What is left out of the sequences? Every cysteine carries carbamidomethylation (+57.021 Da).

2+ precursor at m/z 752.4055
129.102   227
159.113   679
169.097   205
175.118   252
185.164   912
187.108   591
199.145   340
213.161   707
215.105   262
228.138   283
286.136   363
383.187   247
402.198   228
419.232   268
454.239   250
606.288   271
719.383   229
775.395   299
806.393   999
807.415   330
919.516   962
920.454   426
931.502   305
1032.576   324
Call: SVVDAILSLTESNR
Posterior probability: 90%
PTMs: none | Calculated mass: 1502.7940 Da | Bond coverage: 5 of 13 | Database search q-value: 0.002 | Protein: Glycosyl transferase, family 2 (SP_1606, A0A0H2UQY5) | Position in protein: 163-176 | Order taken from the database: S1-V2, V3-A5, S8-L9, T10-N13
Peak annotations:
ion	m/z
y1	175.118
y5	606.288
y7	806.393
y9	1032.576
b2	187.108
b2-18	169.097
b4-18	383.187
b5-18	454.239
a2	159.113

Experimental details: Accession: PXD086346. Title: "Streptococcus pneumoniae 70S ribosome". In terms of species, the sample is from Streptococcus pneumoniae TIGR4. Experimental condition: strain: TIGR4; material: purified 70S ribosome; genotype: wild type; extract: in-gel trypsin digest, three gel slices. Digestion protease: trypsin. The mass spectrometer used for acquisition was Q Exactive HF.